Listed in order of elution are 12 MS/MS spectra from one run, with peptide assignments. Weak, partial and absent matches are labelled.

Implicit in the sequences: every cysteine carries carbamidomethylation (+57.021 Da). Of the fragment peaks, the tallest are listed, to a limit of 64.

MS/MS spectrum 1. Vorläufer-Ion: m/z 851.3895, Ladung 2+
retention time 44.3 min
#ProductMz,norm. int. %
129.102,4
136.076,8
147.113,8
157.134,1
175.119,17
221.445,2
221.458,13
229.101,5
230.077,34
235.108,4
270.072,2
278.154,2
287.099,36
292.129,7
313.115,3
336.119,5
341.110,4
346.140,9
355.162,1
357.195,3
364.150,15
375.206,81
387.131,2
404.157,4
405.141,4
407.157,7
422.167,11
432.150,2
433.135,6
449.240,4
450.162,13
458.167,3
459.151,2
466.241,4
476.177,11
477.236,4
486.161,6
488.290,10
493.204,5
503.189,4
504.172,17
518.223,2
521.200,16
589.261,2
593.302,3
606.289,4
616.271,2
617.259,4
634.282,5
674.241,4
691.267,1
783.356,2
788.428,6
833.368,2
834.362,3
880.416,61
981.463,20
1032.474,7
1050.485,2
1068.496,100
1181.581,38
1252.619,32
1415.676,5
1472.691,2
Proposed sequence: NN(+0.98)GYAISTPTSEQYR
How sure: 98%
Formula: C72H108N20O28
Backbone bonds with an ion: 10 of 14
Source protein: 2-oxoisovalerate dehydrogenase subunit alpha, mitochondrial (BCKDHA, P12694)
Order not fixed by the main ion series: N1-N2, T10-E12, Q13-Y14
Ions assigned: 175.119 is y1, 466.241 is y3, 783.356 is y6, 880.416 is y7, 981.463 is y8, 1068.496 is y9, 1181.581 is y10, 1252.619 is y11, 1415.676 is y12, 1472.691 is y13, 230.077 is b2, 287.099 is b3, 450.162 is b4, 521.200 is b5, 634.282 is b6, 1050.485 is y9-H2O, 270.072 is b3-NH3, 432.150 is b4-H2O, 433.135 is b4-NH3, 503.189 is b5-H2O, 504.172 is b5-NH3, 616.271 is b6-H2O, 617.259 is b6-NH3, 422.167 is a4, 493.204 is a5, 606.289 is a6, 235.108 is internal-YA, 292.129 is internal-QY, 336.119 is internal-N(+0.98)GY, 407.157 is internal-N(+0.98)GYA, 136.076 is immonium Y

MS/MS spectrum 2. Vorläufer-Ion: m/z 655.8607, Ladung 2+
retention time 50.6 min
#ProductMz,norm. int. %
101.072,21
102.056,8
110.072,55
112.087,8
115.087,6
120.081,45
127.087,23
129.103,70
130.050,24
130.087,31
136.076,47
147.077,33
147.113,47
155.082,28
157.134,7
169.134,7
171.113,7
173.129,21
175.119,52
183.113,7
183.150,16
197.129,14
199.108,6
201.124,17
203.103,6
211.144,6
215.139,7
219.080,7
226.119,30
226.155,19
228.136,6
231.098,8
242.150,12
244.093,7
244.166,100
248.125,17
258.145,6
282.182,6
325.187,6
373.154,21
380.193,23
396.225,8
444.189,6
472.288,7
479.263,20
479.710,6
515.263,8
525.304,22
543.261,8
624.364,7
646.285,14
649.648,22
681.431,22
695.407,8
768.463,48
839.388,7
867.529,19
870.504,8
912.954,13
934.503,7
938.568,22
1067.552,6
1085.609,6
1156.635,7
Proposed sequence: GPAM(+15.99)AVSPLGAVPK
How sure: 99%
Formula: C58H99N15O17S
Backbone bonds with an ion: 8 of 13
Source protein: Peroxisomal leader peptide-processing protease (TYSND1, Q2T9J0)
Order not fixed by the main ion series: G1-P2, P8-V12
Ions assigned: 147.113 is y1, 244.166 is y2, 681.431 is y7, 768.463 is y8, 867.529 is y9, 938.568 is y10, 1085.609 is y11, 1156.635 is y12, 155.082 is b2, 226.119 is b3, 373.154 is b4, 444.189 is b5, 543.261 is b6, 1067.552 is b12, 129.103 is y1-H2O, 130.087 is y1-NH3, 226.155 is y2-H2O, 380.193 is b5-CH4SO, 479.263 is b6-CH4SO, 127.087 is a2, 515.263 is a6, 228.136 is internal-GAV, 242.150 is internal-LGA, 258.145 is internal-AVS, 325.187 is internal-GAVP

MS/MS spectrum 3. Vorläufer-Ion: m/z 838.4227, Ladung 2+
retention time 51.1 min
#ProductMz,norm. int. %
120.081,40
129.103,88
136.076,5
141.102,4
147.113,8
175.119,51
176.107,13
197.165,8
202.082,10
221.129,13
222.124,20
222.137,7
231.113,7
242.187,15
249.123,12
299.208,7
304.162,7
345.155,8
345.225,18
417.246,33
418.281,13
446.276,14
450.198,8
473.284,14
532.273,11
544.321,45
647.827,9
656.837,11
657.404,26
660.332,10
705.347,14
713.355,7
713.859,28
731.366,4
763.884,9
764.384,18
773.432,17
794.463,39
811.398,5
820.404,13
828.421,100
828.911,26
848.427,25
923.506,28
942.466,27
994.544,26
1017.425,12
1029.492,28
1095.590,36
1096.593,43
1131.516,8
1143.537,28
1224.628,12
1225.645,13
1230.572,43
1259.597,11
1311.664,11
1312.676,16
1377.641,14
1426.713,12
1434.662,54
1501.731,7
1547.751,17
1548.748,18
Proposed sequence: KLGFSNSNPAQDLER
How sure: 99%
Formula: C71H114N22O25
Backbone bonds with an ion: 14 of 14
Source protein: Engulfment and cell motility protein 3 (ELMO3, Q96BJ8)
Order not fixed by the main ion series: none
Ions assigned: 175.119 is y1, 304.162 is y2, 417.246 is y3, 532.273 is y4, 660.332 is y5, 731.366 is y6, 828.421 is y7, 942.466 is y8, 1029.492 is y9, 1143.537 is y10, 1230.572 is y11, 1377.641 is y12, 1434.662 is y13, 1547.751 is y14, 242.187 is b2, 299.208 is b3, 446.276 is b4, 848.427 is b8, 1259.597 is b12, 1501.731 is b14, 713.355 is y6-H2O, 811.398 is y7-NH3, 418.281 is a4, 202.082 is internal-SN, 120.081 is immonium F, 1548.748 is y14 13C

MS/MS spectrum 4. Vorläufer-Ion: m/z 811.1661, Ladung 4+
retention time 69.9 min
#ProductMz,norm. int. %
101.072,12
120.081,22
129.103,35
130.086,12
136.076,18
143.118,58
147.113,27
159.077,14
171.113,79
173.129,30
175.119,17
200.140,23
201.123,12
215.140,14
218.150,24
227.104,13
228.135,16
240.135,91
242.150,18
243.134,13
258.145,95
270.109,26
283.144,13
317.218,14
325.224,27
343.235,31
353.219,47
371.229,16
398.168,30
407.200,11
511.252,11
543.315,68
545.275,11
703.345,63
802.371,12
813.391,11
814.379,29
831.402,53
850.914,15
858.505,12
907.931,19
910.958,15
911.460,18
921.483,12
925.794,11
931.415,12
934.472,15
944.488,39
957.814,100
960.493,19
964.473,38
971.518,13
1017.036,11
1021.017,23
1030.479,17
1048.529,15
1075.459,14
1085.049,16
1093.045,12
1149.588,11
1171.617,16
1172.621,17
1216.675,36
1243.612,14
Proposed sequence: VASLPGDFKQEEVGGVKEEAGGLLQCPEVAK
How sure: 90%
Formula: C141H229N37O48S
Backbone bonds with an ion: 13 of 30
Source protein: Retinoic acid-induced protein 1 (RAI1, Q7Z5J4)
Order not fixed by the main ion series: V1-A2, P5-V13, G14-A20, P27-E28
Ions assigned: 147.113 is y1, 218.150 is y2, 317.218 is y3, 543.315 is y5, 703.345 is y6, 831.402 is y7, 944.488 is y8, 1171.617 is y11, 921.483 is y18++, 957.814 is y27+++, 171.113 is b2, 258.145 is b3, 371.229 is b4, 1093.045 is b22++, 1149.588 is b23++, 129.103 is y1-H2O, 130.086 is y1-NH3, 200.140 is y2-H2O, 201.123 is y2-NH3, 813.391 is y7-H2O, 814.379 is y7-NH3, 407.200 is y7-H2O++, 240.135 is b3-H2O, 353.219 is b4-H2O, 143.118 is a2, 343.235 is a4, 159.077 is internal-AS, 227.104 is internal-PE, 228.135 is internal-GGL, 242.150 is internal-LQ, 270.109 is internal-PGD, 545.275 is internal-PGDFK, 101.072 is immonium Q, 120.081 is immonium F, 1172.621 is y11 13C

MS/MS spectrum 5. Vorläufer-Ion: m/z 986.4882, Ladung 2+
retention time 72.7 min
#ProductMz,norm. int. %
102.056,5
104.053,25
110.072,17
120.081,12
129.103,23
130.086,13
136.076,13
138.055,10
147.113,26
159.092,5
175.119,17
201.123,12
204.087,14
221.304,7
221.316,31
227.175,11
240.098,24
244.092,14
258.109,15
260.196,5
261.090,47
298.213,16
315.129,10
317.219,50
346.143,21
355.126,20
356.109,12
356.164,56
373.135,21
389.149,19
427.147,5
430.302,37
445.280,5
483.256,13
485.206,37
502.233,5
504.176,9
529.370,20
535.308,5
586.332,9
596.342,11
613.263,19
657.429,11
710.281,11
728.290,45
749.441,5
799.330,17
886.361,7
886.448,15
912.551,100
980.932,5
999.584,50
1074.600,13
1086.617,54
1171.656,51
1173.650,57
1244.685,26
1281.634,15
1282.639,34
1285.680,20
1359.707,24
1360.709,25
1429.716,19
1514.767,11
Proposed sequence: (-17.03)-QLMEQDASSSPSAQVIGLK
How sure: 99%
Formula: C83H138N22O31S
Backbone bonds with an ion: 14 of 18
Source protein: Oxysterol-binding protein-related protein 3 (OSBPL3, Q9H4L5)
Order not fixed by the main ion series: Q1-M3, P11-A13
Ions assigned: 147.113 is y1, 260.196 is y2, 317.219 is y3, 430.302 is y4, 529.370 is y5, 657.429 is y6, 912.551 is y9, 999.584 is y10, 1086.617 is y11, 1173.650 is y12, 1244.685 is y13, 1359.707 is y14, 356.164 is b3, 485.206 is b4, 613.263 is b5, 728.290 is b6, 799.330 is b7, 886.361 is b8, 129.103 is y1-H2O, 130.086 is y1-NH3, 710.281 is b6-H2O, 240.098 is internal-EQ-H2O, 244.092 is internal-QD, 258.109 is internal-EQ, 261.090 is internal-ME, 315.129 is internal-QDA, 355.126 is internal-EQD-H2O, 373.135 is internal-EQD, 389.149 is internal-MEQ, 483.256 is internal-PSAQV, 502.233 is internal-LMEQ, 504.176 is internal-MEQD, 596.342 is internal-PSAQVI, 102.056 is immonium E, 104.053 is immonium M, 1360.709 is y14 13C
Probable co-eluting peptide: VMDINDNPPEVTISSITK, 2+, precursor 987.00. Ions: 346.143 is b3, 535.308 is y5, 749.441 is y7, 1074.600 is y10, 1171.656 is y11, 1514.767 is y14

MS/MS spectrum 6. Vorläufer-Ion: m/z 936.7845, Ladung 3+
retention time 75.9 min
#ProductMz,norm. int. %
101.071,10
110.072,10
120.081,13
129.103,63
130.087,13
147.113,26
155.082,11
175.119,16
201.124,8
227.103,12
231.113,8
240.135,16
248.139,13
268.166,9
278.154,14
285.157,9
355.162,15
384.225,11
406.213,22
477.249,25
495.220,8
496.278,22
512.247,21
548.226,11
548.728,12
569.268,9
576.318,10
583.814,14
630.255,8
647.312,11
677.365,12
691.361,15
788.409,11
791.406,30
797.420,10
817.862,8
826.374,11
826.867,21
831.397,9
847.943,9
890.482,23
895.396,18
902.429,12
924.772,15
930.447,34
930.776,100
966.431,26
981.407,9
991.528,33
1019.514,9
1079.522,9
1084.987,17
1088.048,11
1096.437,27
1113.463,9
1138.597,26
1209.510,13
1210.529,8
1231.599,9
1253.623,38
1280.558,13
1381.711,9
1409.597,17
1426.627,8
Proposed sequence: QFDQDHNLDLAEKDFTVNTVAGAMK selected as M+1
How sure: 90%
Formula: C121H187N33O42S
Backbone bonds with an ion: 13 of 24
Source protein: Rho GTPase-activating protein 35 (ARHGAP35, Q9NRY4)
Order not fixed by the main ion series: Q1-D9, L10-E12, G22-A23
Ions assigned: 147.113 is y1, 278.154 is y2, 406.213 is y4, 477.249 is y5, 576.318 is y6, 677.365 is y7, 791.406 is y8, 890.482 is y9, 991.528 is y10, 1138.597 is y11, 1253.623 is y12, 1381.711 is y13, 691.361 is y13++, 847.943 is y16++, 1113.463 is b9, 1426.627 is b12, 129.103 is y1-H2O, 130.087 is y1-NH3, 981.407 is b8-NH3, 1096.437 is b9-NH3, 548.226 is b9-H2O++, 1209.510 is b10-NH3, 1280.558 is b11-NH3, 1409.597 is b12-NH3, 826.374 is b14-H2O++, 826.867 is b14-NH3++, 101.071 is a1, 248.139 is a2, 930.447 is prec-H2O+++, 930.776 is prec-NH3+++, 201.124 is internal-TV, 110.072 is immonium H, 120.081 is immonium F, 548.728 is b9-H2O++ 13C

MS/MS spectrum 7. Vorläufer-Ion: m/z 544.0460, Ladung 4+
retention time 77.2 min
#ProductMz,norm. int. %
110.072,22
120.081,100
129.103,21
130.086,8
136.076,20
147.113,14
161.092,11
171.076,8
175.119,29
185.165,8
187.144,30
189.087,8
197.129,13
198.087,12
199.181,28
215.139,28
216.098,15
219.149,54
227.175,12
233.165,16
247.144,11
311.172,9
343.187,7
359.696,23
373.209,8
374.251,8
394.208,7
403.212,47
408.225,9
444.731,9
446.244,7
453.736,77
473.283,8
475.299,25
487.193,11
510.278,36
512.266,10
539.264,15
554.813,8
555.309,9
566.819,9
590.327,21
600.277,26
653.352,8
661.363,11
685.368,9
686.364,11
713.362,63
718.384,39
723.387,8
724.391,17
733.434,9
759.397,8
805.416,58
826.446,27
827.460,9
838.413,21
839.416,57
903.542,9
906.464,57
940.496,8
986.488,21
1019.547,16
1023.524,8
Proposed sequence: YGHELLINTLITSGADTAKR
How sure: 99%
Formula: C95H157N27O31
Backbone bonds with an ion: 15 of 19
Source protein: Serine/threonine-protein phosphatase 6 regulatory ankyrin repeat subunit A (ANKRD28, O15084)
Order not fixed by the main ion series: Y1-E4, A18-K19
Ions assigned: 175.119 is y1, 374.251 is y3, 475.299 is y4, 590.327 is y5, 661.363 is y6, 718.384 is y7, 359.696 is y7++, 805.416 is y8, 403.212 is y8++, 906.464 is y9, 453.736 is y9++, 1019.547 is y10, 510.278 is y10++, 566.819 is y11++, 487.193 is b4, 600.277 is b5, 713.362 is b6, 826.446 is b7, 940.496 is b8, 394.208 is y8-H2O++, 444.731 is y9-H2O++, 1023.524 is b9-H2O, 512.266 is b9-H2O++, 685.368 is a6, 161.092 is internal-TS-CO, 171.076 is internal-TS-H2O, 187.144 is internal-TL-CO, 189.087 is internal-TS, 197.129 is internal-TL-H2O, 198.087 is internal-NT-H2O, 199.181 is internal-LL-CO, 215.139 is internal-TL, 216.098 is internal-NT, 227.175 is internal-LL, 110.072 is immonium H, 136.076 is immonium Y

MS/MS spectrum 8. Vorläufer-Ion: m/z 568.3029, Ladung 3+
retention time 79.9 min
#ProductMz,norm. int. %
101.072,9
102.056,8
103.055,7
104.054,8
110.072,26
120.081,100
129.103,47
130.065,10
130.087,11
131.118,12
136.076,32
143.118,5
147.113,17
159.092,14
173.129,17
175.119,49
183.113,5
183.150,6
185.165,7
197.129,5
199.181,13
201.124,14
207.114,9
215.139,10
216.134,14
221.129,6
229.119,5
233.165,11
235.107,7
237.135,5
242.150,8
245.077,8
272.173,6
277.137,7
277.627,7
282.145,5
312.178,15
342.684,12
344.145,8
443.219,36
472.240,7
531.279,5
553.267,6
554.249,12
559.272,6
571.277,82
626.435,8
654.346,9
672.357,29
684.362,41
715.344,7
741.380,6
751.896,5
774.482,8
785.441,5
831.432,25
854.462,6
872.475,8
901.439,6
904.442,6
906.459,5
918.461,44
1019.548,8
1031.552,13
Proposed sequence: LSKEDVLSFIQMHR
How sure: 99%
Formula: C75H123N21O22S
Backbone bonds with an ion: 9 of 13
Source protein: Cap-specific mRNA (nucleoside-2'-O-)-methyltransferase 1 (CMTR1, Q8N1G2)
Order not fixed by the main ion series: L1-S2, K3-V6
Ions assigned: 175.119 is y1, 312.178 is y2, 443.219 is y3, 571.277 is y4, 684.362 is y5, 342.684 is y5++, 831.432 is y6, 918.461 is y7, 1031.552 is y8, 751.896 is y12++, 201.124 is b2, 672.357 is b6, 785.441 is b7, 872.475 is b8, 1019.548 is b9, 553.267 is y4-H2O, 554.249 is y4-NH3, 277.627 is y4-NH3++, 901.439 is y7-NH3, 183.113 is b2-H2O, 654.346 is b6-H2O, 854.462 is b8-H2O, 173.129 is a2, 207.114 is internal-SF-CO, 216.134 is internal-SK, 235.107 is internal-SF, 242.150 is internal-IQ, 245.077 is internal-ED, 344.145 is internal-EDV, 472.240 is internal-KEDV, 101.072 is immonium Q, 102.056 is immonium E, 104.054 is immonium M, 110.072 is immonium H, 120.081 is immonium F

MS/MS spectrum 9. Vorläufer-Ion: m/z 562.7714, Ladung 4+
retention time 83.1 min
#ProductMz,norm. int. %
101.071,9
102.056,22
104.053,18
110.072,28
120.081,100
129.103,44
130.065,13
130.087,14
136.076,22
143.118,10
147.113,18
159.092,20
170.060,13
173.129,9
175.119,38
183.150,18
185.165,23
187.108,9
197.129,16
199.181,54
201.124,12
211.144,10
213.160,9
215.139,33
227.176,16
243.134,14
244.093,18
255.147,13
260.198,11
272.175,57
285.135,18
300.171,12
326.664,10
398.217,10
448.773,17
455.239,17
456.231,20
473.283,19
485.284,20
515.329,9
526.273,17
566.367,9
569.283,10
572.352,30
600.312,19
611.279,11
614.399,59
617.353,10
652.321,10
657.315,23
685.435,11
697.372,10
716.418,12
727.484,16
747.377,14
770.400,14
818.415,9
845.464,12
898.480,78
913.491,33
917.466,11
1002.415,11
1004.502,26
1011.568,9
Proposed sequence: HFIGNTSMDAGLSFIMANHGK
How sure: 99%
Formula: C98H150N28O29S2
Backbone bonds with an ion: 10 of 20
Source protein: tRNA (guanine(10)-N(2))-methyltransferase TRMT11 (TRMT11, Q7Z4G4)
Order not fixed by the main ion series: H1-F2, T6-L12, A17-G20
Ions assigned: 147.113 is y1, 526.273 is y5, 657.315 is y6, 770.400 is y7, 917.466 is y8, 1004.502 is y9, 285.135 is b2, 398.217 is b3, 455.239 is b4, 569.283 is b5, 129.103 is y1-H2O, 130.087 is y1-NH3, 187.108 is y2-NH3, 652.321 is b6-H2O, 326.664 is b6-H2O++, 244.093 is internal-DAG, 104.053 is immonium M, 110.072 is immonium H, 120.081 is immonium F

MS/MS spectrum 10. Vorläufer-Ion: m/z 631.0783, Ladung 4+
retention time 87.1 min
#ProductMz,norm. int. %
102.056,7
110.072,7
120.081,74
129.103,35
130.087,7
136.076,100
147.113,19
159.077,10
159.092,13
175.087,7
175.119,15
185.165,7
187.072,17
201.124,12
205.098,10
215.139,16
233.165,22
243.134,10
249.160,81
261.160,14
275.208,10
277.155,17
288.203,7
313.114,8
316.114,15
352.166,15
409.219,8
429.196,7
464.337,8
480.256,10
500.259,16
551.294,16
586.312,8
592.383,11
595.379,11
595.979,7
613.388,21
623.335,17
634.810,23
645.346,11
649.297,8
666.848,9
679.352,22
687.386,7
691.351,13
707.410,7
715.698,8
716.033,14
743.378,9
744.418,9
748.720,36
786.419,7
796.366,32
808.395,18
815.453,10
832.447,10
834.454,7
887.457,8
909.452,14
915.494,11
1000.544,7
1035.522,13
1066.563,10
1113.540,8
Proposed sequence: YIVNGSHEANKLQDMLDGFIKK selected as M+1
How sure: 80%
Not ruled out: YIVN(+0.98)GSHEANKLQDMLDGFIKK 5%
Source protein: Eukaryotic translation initiation factor 5 (EIF5, P55010)
Ions assigned (best match): 147.113 is y1, 275.208 is y2, 592.383 is y5, 707.410 is y6, 1066.563 is y9, 715.698 is y19+++, 748.720 is y20+++, 786.419 is y21+++, 277.155 is b2, 129.103 is y1-H2O, 130.087 is y1-NH3, 645.346 is y11-H2O++, 249.160 is a2, 102.056 is immonium E, 110.072 is immonium H, 120.081 is immonium F, 136.076 is immonium Y, 716.033 is y19+++ 13C

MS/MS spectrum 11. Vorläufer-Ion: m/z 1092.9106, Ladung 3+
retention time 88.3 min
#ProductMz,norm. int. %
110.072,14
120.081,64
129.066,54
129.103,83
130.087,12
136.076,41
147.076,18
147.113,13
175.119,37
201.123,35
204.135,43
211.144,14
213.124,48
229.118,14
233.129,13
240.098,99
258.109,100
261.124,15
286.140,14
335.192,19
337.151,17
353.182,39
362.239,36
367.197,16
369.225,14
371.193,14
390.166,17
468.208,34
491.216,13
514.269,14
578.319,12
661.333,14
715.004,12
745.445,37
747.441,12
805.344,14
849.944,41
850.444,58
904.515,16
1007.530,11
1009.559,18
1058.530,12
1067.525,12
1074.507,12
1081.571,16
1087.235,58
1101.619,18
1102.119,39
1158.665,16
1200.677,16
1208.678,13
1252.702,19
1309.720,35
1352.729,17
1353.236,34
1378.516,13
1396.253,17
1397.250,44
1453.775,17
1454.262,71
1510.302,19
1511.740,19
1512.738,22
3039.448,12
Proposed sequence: EQLDSSNSTIAILQTEKDKLELEITDSKK
How sure: 90%
Formula: C139H238N36O54
Backbone bonds with an ion: 10 of 28
Source protein: General vesicular transport factor p115 (USO1, O60763)
Order not fixed by the main ion series: E1-Q2, S6-S8, T9-I10, A11-I12, L13-I24, T25-D26, S27-K28
Ions assigned: 147.113 is y1, 362.239 is y3, 578.319 is y5, 1009.559 is y17++, 1101.619 is y19++, 1208.678 is y21++, 1352.729 is y24++, 1396.253 is y25++, 1453.775 is y26++, 1510.302 is y27++, 258.109 is b2, 371.193 is b3, 129.103 is y1-H2O, 130.087 is y1-NH3, 240.098 is b2-H2O, 353.182 is b3-H2O, 468.208 is b4-H2O, 1087.235 is prec-NH3+++, 1102.119 is y19++ 13C, 1353.236 is y24++ 13C

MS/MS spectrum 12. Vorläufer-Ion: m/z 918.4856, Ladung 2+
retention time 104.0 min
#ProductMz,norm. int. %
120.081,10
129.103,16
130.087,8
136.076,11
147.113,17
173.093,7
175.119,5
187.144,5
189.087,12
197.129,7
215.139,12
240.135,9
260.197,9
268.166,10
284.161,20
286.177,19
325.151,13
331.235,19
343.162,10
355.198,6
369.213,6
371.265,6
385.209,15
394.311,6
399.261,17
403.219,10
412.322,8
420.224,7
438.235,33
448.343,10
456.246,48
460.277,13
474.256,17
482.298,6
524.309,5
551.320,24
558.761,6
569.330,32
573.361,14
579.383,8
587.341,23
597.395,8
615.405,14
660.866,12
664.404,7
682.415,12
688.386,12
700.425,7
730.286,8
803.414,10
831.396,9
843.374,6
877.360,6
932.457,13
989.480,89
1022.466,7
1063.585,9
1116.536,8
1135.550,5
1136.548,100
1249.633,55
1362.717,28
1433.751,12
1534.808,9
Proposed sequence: STITALLFGEDDLEALK
How sure: 99%
Formula: C82H134N18O29
Backbone bonds with an ion: 15 of 16
Source protein: Small G protein signaling modulator 3 (SGSM3, Q96HU1)
Order not fixed by the main ion series: S1-T2
Ions assigned: 147.113 is y1, 260.197 is y2, 331.235 is y3, 460.277 is y4, 573.361 is y5, 688.386 is y6, 803.414 is y7, 932.457 is y8, 989.480 is y9, 1136.548 is y10, 1249.633 is y11, 1362.717 is y12, 1433.751 is y13, 1534.808 is y14, 189.087 is b2, 403.219 is b4, 474.256 is b5, 587.341 is b6, 700.425 is b7, 129.103 is y1-H2O, 130.087 is y1-NH3, 284.161 is b3-H2O, 385.209 is b4-H2O, 456.246 is b5-H2O, 569.330 is b6-H2O, 682.415 is b7-H2O, 173.093 is internal-TA, 187.144 is internal-TI-CO, 197.129 is internal-TI-H2O, 215.139 is internal-TI, 268.166 is internal-ITA-H2O, 286.177 is internal-ITA, 399.261 is internal-ITAL, 120.081 is immonium F

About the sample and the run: The analysed material came from Homo sapiens. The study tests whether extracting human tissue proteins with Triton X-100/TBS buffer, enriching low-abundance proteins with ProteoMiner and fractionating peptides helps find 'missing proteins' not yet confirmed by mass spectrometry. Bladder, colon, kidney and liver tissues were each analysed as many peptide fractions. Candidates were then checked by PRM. Experimental condition: material: bladder tissue; method: LC-MS/MS, Q Exactive HF. The sample was digested using trypsin. Fragment ions were generated by HCD.